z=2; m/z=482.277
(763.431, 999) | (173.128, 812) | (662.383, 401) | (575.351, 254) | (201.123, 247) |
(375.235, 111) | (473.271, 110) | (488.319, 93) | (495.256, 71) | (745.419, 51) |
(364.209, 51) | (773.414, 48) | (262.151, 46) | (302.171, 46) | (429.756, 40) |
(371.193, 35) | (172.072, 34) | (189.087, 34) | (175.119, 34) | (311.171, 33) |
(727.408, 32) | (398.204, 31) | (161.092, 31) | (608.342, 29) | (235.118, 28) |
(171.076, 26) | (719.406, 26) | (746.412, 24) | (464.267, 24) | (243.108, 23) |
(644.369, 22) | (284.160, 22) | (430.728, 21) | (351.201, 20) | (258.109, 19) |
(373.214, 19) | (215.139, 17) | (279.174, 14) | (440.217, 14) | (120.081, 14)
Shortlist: {"SLTSSLLSR": "very strong, 99%"}
Mods: none
Formula: C40H74N12O15
Theoretical neutral mass: 962.5397 Da
Share of listed intensity explained: 86%
From protein: Biotin synthase (bioB, B2UNW0)
Location: 2-10
Species: Akkermansia muciniphila
Neutral mass: 962.539 Da
Marked peaks:
y_7	763.431
a_2	173.128
y_6	662.383
y_5	575.351
b_2	201.123
y_3	375.235
parent-H2O++	473.271
y_4	488.319
y_7-H2O	745.419
y_2	262.151
b_3	302.171
y_8-H2O++	429.756
b_4-H2O	371.193
int TS	189.087
y_1	175.119
int TS-CO	161.092
int TS-H2O	171.076
y_6-H2O	644.369
b_3-H2O	284.160
y_7-H2O++	373.214
int LT	215.139
y_5-H2O++	279.174

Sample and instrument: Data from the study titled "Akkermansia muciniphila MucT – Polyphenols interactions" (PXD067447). Sample: Akkermansia muciniphila ATCC BAA-835. The study examines how the gut bacterium Akkermansia muciniphila MucT adapts at the proteome level to dietary proanthocyanidins, with attention to iron acquisition and xenosiderophore uptake. Cultures were grown in basal medium with cranberry PACs, grape skin PACs, urolithin A or a vehicle control, in triplicate, and harvested after 12 and 21 hours. The digest was prepared with trypsin. Acquisition details: instrument Orbitrap Exploris 480, fragmentation HCD.